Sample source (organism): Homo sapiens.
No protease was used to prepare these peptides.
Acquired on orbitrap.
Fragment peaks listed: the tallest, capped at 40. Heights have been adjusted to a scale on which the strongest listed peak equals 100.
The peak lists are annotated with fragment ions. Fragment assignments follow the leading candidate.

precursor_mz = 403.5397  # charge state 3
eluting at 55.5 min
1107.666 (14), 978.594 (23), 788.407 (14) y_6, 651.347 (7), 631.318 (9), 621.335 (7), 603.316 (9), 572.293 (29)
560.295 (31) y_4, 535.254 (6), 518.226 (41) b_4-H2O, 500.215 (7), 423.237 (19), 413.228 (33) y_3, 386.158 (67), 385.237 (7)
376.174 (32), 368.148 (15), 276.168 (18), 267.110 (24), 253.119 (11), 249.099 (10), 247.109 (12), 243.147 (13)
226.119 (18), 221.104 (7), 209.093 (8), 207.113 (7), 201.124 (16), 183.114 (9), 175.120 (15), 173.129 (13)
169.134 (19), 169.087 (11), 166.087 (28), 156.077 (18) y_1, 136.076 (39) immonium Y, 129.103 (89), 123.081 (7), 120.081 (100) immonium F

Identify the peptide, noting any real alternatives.
  EYKDIFTRH 0.99